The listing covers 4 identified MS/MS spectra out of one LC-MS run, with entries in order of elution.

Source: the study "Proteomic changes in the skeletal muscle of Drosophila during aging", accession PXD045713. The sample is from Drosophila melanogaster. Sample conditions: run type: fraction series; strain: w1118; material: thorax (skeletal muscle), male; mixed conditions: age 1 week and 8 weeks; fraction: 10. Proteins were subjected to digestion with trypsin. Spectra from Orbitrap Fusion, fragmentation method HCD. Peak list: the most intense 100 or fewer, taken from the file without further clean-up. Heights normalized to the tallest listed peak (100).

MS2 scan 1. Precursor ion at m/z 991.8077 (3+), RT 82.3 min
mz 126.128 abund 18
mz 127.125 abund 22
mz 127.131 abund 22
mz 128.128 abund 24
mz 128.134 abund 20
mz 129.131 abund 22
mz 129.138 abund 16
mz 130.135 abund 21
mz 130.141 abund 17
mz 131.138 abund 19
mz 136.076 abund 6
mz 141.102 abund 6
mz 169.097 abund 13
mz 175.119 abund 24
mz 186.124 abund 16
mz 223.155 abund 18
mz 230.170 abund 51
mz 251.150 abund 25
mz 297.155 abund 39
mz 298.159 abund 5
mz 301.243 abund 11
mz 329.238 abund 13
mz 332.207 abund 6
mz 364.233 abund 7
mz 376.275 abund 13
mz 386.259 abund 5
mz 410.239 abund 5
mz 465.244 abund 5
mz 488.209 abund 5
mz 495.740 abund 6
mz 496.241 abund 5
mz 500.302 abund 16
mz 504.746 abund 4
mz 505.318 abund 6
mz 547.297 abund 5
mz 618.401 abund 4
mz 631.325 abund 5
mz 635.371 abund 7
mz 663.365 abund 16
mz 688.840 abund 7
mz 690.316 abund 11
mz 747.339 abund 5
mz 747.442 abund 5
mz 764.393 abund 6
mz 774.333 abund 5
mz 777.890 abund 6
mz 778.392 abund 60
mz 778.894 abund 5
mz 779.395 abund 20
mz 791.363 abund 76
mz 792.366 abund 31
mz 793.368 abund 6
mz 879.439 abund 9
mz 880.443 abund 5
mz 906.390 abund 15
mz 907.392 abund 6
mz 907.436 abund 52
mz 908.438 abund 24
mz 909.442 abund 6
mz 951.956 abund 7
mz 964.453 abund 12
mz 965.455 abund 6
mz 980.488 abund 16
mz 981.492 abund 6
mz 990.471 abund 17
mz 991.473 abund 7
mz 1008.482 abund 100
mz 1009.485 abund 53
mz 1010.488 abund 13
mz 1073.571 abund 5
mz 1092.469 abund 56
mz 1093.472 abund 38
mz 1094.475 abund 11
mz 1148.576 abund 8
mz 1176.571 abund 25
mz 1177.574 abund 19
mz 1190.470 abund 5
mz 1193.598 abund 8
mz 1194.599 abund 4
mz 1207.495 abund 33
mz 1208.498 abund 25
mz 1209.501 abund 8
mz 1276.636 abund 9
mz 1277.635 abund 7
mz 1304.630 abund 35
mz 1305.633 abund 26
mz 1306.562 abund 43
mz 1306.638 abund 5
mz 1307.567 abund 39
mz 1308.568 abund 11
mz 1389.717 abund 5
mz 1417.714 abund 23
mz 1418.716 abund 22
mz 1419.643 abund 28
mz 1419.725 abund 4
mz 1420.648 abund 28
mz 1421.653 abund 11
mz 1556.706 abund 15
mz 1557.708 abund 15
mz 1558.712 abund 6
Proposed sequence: (tmt)-VGNYDETPAQLHLVDWDTGQNSER
Confidence in the match: 0.99
Labelled peaks:
* 175.119 = y1 +R
* 690.316 = y6
* 791.363 = y7 +T
* 906.390 = y8 +D
* 1092.469 = y9 +W
* 1207.495 = y10 +D
* 1306.562 = y11 +V
* 1419.643 = y12 +L
* 1556.706 = y13 +H
* 329.238 = b1 +(tmt)-V
* 386.259 = b2 +G
* 500.302 = b3 +N
* 663.365 = b4 +Y
* 778.392 = b5 +D
* 907.436 = b6 +E
* 1008.482 = b7 +T
* 1176.571 = b9 +PA
* 1304.630 = b10 +Q
* 1417.714 = b11 +L
* 777.890 = b12^2 +H
* 488.209 = y4-NH3
* 774.333 = y7-NH3
* 1190.470 = y10-NH3
* 301.243 = a1
* 635.371 = a4
* 879.439 = a6
* 980.488 = a7
* 1148.576 = a9
* 1276.636 = a10
* 1389.717 = a11
* 141.102 = int(PA-CO)
* 169.097 = int(PA)
* 223.155 = int(LH-CO)
* 251.150 = int(LH)
* 297.155 = int(PAQ)
* 364.233 = int(LHL)
* 410.239 = int(PAQL)
* 465.244 = int(HLVD)
* 547.297 = int(PAQLH)
* 136.076 = Y immonium
* 230.170 = intact tag
* 126.128 = reporter ion
* 127.125 = reporter ion
* 127.131 = reporter ion
* 128.128 = reporter ion
* 128.134 = reporter ion
* 129.131 = reporter ion
* 129.138 = reporter ion
* 130.135 = reporter ion
* 130.141 = reporter ion
* 131.138 = reporter ion
* 298.159 = int(PAQ) isotope
* 779.395 = b5 isotope
* 792.366 = y7 isotope
* 793.368 = y7 2nd isotope
* 880.443 = a6 isotope
* 907.392 = y8 isotope
* 908.438 = b6 isotope
* 909.442 = b6 2nd isotope
* 981.492 = a7 isotope
* 1009.485 = b7 isotope
* 1010.488 = b7 2nd isotope
* 1093.472 = y9 isotope
* 1094.475 = y9 2nd isotope
* 1177.574 = b9 isotope
* 1208.498 = y10 isotope
* 1209.501 = y10 2nd isotope
* 1277.635 = a10 isotope
* 1305.633 = b10 isotope
* 1306.638 = b10 2nd isotope
* 1307.567 = y11 isotope
* 1308.568 = y11 2nd isotope
* 1418.716 = b11 isotope
* 1419.725 = b11 2nd isotope
* 1420.648 = y12 isotope
* 1421.653 = y12 2nd isotope
* 1557.708 = y13 isotope
* 1558.712 = y13 2nd isotope

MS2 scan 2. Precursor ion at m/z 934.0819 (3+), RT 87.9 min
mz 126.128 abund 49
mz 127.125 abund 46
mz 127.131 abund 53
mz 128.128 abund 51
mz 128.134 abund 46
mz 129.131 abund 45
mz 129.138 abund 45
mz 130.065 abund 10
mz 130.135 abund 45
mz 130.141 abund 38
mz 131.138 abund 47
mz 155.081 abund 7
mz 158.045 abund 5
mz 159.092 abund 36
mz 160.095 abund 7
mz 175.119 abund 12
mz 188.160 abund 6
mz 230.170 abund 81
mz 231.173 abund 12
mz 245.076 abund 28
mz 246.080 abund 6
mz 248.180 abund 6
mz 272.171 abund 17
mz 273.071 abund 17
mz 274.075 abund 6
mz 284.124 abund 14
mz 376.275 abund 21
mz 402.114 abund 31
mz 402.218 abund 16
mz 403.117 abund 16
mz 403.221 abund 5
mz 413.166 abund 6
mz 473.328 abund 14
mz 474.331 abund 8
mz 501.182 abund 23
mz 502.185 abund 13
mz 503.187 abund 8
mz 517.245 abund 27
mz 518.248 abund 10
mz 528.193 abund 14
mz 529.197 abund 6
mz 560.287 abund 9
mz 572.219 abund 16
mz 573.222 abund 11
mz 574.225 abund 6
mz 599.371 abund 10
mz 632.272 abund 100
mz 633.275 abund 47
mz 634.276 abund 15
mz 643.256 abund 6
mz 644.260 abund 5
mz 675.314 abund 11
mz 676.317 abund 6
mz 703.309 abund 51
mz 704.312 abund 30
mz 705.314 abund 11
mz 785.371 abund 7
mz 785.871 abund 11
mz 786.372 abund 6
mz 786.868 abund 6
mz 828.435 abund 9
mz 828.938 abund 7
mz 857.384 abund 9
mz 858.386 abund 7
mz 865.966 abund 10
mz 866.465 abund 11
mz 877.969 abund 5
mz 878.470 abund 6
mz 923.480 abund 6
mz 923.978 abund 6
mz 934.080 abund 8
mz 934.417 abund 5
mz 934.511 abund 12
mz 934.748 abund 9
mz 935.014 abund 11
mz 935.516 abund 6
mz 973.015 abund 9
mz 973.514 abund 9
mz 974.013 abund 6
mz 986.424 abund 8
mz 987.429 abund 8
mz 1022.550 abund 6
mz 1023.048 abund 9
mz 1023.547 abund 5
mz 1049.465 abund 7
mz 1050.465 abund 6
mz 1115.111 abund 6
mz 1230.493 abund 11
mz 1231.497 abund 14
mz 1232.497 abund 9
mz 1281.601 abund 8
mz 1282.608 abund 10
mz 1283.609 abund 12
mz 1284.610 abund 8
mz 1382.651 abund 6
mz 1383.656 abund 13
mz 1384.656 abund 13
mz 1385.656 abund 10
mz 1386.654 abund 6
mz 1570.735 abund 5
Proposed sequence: [+229.1629]-GDDDAPGEEDWTCDCWFK[+229.1629]PR
Confidence in the match: 0.90
Labelled peaks:
* 175.119 = y1 +R
* 272.171 = y2 +P
* 1283.609 = y8
* 1570.735 = y10 +WT
* 785.871 = y10^2
* 1049.465 = y15^2
* 402.218 = b2 +[+229.1629]-GD
* 517.245 = b3 +D
* 632.272 = b4 +D
* 703.309 = b5 +A
* 857.384 = b7 +PG
* 986.424 = b8 +E
* 1230.493 = b10 +ED
* 675.314 = a5
* 934.080 = precursor^3
* 284.124 = int(DAP)
* 413.166 = int(PGEE)
* 528.193 = int(PGEED)
* 159.092 = W immonium
* 230.170 = intact tag
* 126.128 = reporter ion
* 127.125 = reporter ion
* 127.131 = reporter ion
* 128.128 = reporter ion
* 128.134 = reporter ion
* 129.131 = reporter ion
* 129.138 = reporter ion
* 130.135 = reporter ion
* 130.141 = reporter ion
* 131.138 = reporter ion
* 160.095 = W immonium isotope
* 231.173 = intact tag isotope
* 403.221 = b2 isotope
* 518.248 = b3 isotope
* 529.197 = int(PGEED) isotope
* 633.275 = b4 isotope
* 634.276 = b4 2nd isotope
* 676.317 = a5 isotope
* 704.312 = b5 isotope
* 705.314 = b5 2nd isotope
* 786.372 = y10^2 isotope
* 786.868 = y10^2 2nd isotope
* 858.386 = b7 isotope
* 934.417 = precursor^3 isotope
* 934.748 = precursor^3 2nd isotope
* 987.429 = b8 isotope
* 1231.497 = b10 isotope
* 1232.497 = b10 2nd isotope
* 1284.610 = y8 isotope

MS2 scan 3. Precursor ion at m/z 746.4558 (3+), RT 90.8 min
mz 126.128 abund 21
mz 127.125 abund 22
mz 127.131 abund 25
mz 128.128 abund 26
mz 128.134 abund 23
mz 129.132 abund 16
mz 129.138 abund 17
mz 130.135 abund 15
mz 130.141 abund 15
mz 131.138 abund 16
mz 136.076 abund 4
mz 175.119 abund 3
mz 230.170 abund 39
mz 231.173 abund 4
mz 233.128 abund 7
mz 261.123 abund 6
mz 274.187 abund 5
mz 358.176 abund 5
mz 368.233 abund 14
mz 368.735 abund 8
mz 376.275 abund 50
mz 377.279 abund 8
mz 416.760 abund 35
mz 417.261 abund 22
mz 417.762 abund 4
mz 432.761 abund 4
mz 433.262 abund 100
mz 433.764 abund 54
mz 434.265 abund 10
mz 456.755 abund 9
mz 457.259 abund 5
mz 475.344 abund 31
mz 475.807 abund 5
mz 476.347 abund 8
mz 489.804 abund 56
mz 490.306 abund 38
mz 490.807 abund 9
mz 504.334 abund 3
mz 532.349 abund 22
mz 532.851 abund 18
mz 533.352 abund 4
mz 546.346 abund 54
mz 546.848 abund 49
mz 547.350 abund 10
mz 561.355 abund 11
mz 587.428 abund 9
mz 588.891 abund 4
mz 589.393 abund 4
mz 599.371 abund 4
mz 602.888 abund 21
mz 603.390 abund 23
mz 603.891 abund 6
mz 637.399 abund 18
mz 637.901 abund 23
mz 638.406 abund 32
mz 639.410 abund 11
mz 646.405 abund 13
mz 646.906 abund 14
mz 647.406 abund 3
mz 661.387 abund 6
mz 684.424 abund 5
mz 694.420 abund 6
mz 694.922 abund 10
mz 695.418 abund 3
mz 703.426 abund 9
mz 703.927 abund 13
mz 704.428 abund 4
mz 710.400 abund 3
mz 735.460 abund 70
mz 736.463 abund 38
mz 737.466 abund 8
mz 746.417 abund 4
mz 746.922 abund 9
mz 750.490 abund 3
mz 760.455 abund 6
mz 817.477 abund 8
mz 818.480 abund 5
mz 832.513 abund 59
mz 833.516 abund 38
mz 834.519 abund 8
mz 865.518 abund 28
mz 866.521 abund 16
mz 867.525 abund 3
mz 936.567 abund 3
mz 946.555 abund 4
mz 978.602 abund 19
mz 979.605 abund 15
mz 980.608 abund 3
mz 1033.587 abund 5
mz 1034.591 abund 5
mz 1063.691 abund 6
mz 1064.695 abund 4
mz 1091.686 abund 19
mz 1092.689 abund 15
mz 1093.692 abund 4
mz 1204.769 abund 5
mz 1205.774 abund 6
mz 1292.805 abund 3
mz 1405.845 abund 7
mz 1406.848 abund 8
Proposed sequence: (tmt)-K(tmt)YDLIISNPPYVK(tmt)
Confidence in the match: 0.99
Labelled peaks:
* 376.275 = y1 +K(tmt)
* 475.344 = y2 +V
* 638.406 = y3 +Y
* 735.460 = y4 +P
* 368.233 = y4^2
* 832.513 = y5 +P
* 416.760 = y5^2
* 946.555 = y6 +N
* 1033.587 = y7 +S
* 587.428 = b1 +(tmt)-K(tmt)
* 750.490 = b2 +Y
* 865.518 = b3 +D
* 433.262 = b3^2
* 978.602 = b4 +L
* 489.804 = b4^2
* 1091.686 = b5 +I
* 546.346 = b5^2
* 1204.769 = b6 +I
* 602.888 = b6^2
* 646.405 = b7^2 +S
* 1405.845 = b8 +N
* 703.426 = b8^2
* 637.399 = b7-H2O^2
* 694.420 = b8-H2O^2
* 1063.691 = a5
* 233.128 = int(PY-CO)
* 261.123 = int(PY)
* 358.176 = int(PPY)
* 136.076 = Y immonium
* 230.170 = intact tag
* 126.128 = reporter ion
* 127.125 = reporter ion
* 127.131 = reporter ion
* 128.128 = reporter ion
* 128.134 = reporter ion
* 129.132 = reporter ion
* 129.138 = reporter ion
* 130.135 = reporter ion
* 130.141 = reporter ion
* 131.138 = reporter ion
* 231.173 = intact tag isotope
* 368.735 = y4^2 isotope
* 377.279 = y1 isotope
* 417.261 = y5^2 isotope
* 417.762 = y5^2 2nd isotope
* 433.764 = b3^2 isotope
* 434.265 = b3^2 2nd isotope
* 476.347 = y2 isotope
* 490.306 = b4^2 isotope
* 490.807 = b4^2 2nd isotope
* 546.848 = b5^2 isotope
* 547.350 = b5^2 2nd isotope
* 603.390 = b6^2 isotope
* 603.891 = b6^2 2nd isotope
* 637.901 = b7-H2O^2 isotope
* 639.410 = y3 isotope
* 646.906 = b7^2 isotope
* 647.406 = b7^2 2nd isotope
* 694.922 = b8-H2O^2 isotope
* 695.418 = b8-H2O^2 2nd isotope
* 703.927 = b8^2 isotope
* 704.428 = b8^2 2nd isotope
* 736.463 = y4 isotope
* 737.466 = y4 2nd isotope
* 833.516 = y5 isotope
* 834.519 = y5 2nd isotope
* 866.521 = b3 isotope
* 867.525 = b3 2nd isotope
* 979.605 = b4 isotope
* 980.608 = b4 2nd isotope
* 1034.591 = y7 isotope
* 1064.695 = a5 isotope
* 1092.689 = b5 isotope
* 1093.692 = b5 2nd isotope
* 1205.774 = b6 isotope
* 1406.848 = b8 isotope

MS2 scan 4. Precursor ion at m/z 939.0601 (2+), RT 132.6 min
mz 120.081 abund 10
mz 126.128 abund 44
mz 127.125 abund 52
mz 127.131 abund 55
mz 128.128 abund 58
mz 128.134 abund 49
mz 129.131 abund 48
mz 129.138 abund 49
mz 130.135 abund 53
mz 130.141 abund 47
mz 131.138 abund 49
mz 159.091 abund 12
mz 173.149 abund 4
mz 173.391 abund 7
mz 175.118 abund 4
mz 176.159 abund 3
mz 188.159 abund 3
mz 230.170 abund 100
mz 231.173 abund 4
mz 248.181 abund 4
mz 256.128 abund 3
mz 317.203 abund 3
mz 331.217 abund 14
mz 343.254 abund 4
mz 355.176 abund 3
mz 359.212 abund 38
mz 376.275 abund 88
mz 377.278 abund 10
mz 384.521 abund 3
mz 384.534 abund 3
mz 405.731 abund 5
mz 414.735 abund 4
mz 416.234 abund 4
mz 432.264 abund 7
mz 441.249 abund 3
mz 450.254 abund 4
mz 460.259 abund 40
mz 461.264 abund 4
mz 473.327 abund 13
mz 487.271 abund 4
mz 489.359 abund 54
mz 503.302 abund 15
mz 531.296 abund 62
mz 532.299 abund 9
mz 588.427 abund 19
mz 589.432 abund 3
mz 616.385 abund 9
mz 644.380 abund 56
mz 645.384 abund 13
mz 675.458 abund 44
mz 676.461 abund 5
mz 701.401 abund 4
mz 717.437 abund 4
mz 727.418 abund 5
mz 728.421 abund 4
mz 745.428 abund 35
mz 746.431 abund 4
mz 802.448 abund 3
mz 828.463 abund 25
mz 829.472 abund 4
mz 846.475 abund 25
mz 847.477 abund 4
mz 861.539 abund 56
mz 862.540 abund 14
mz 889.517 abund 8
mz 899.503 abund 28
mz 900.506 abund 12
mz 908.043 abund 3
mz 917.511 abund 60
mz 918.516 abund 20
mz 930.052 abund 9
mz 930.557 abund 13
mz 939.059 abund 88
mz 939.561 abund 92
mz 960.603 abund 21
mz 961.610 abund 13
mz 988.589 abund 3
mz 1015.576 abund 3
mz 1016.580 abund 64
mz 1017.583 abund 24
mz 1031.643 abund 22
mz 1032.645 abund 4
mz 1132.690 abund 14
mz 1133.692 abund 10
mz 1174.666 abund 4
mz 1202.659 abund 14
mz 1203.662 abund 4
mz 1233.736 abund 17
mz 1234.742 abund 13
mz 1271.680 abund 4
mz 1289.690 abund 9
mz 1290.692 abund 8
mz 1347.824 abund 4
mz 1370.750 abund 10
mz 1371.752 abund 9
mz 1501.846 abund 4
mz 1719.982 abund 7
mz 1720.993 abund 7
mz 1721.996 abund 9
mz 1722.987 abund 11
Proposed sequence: (tmt)-ETALTTAVWSVLK(tmt)
Confidence in the match: 0.99
Labelled peaks:
* 376.275 = y1 +K(tmt)
* 489.359 = y2 +L
* 588.427 = y3 +V
* 675.458 = y4 +S
* 861.539 = y5 +W
* 960.603 = y6 +V
* 1031.643 = y7 +A
* 1132.690 = y8 +T
* 1233.736 = y9 +T
* 359.212 = b1 +(tmt)-E
* 460.259 = b2 +T
* 531.296 = b3 +A
* 644.380 = b4 +L
* 745.428 = b5 +T
* 846.475 = b6 +T
* 917.511 = b7 +A
* 1016.580 = b8 +V
* 1202.659 = b9 +W
* 1289.690 = b10 +S
* 1501.846 = b12 +VL
* 727.418 = b5-H2O
* 828.463 = b6-H2O
* 899.503 = b7-H2O
* 1271.680 = b10-H2O
* 1370.750 = b11-H2O
* 331.217 = a1
* 432.264 = a2
* 503.302 = a3
* 616.385 = a4
* 717.437 = a5
* 889.517 = a7
* 988.589 = a8
* 1174.666 = a9
* 930.052 = precursor-H2O^2
* 939.059 = precursor^2
* 159.091 = W immonium
* 230.170 = intact tag
* 126.128 = reporter ion
* 127.125 = reporter ion
* 127.131 = reporter ion
* 128.128 = reporter ion
* 128.134 = reporter ion
* 129.131 = reporter ion
* 129.138 = reporter ion
* 130.135 = reporter ion
* 130.141 = reporter ion
* 131.138 = reporter ion
* 231.173 = intact tag isotope
* 377.278 = y1 isotope
* 461.264 = b2 isotope
* 532.299 = b3 isotope
* 589.432 = y3 isotope
* 645.384 = b4 isotope
* 676.461 = y4 isotope
* 728.421 = b5-H2O isotope
* 746.431 = b5 isotope
* 829.472 = b6-H2O isotope
* 847.477 = b6 isotope
* 862.540 = y5 isotope
* 900.506 = b7-H2O isotope
* 918.516 = b7 isotope
* 930.557 = precursor-H2O^2 isotope
* 939.561 = precursor^2 isotope
* 961.610 = y6 isotope
* 1017.583 = b8 isotope
* 1032.645 = y7 isotope
* 1133.692 = y8 isotope
* 1203.662 = b9 isotope
* 1234.742 = y9 isotope
* 1290.692 = b10 isotope
* 1371.752 = b11-H2O isotope